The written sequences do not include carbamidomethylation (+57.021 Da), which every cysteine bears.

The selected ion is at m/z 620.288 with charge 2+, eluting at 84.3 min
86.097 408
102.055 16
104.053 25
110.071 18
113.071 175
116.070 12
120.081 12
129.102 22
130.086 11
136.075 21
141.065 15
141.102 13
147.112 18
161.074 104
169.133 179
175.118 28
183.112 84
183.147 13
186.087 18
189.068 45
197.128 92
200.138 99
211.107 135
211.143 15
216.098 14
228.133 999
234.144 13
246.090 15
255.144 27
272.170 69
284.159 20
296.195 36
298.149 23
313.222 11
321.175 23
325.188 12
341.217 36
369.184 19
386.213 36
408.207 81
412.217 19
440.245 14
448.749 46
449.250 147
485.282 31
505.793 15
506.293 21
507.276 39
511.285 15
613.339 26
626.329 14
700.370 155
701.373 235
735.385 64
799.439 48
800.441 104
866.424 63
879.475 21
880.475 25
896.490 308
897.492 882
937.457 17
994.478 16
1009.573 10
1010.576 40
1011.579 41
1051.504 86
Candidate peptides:
#1 GMGGAMDLVSSSK (99%)
Bonds covered: 10 of 12
Observed mass: 1238.561 Da
Assigned peaks: imm L/I = 86.097; a_2 = 161.074; y_11 = 1051.504; y_4 = 408.207; y_7 = 735.385; y_8 = 866.424; b_2 = 189.068; y_5 = 507.276; imm M = 104.053; y_3 = 321.175; y_1-H2O = 129.102; y_1 = 147.112; y_9 = 937.457; y_10 = 994.478; b_3 = 246.090; y_2 = 234.144; y_1-NH3 = 130.086
Likely also present: LNIPVSQVNPR [z=2] - y_1 = 175.118; b_2 = 228.133; y_2 = 272.170; b_3 = 341.217; y_3 = 386.213; y_4 = 485.282; y_5 = 613.339; y_6 = 700.370; y_7 = 799.439; y_8 = 896.490; y_9 = 1009.573

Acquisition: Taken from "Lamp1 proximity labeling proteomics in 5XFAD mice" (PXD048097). The sample was taken from Mus musculus. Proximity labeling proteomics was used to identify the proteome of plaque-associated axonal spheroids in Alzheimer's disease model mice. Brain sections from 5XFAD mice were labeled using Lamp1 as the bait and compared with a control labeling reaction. The enzyme used for digestion was trypsin. For these measurements the instrument was Q Exactive and fragmentation was done by HCD.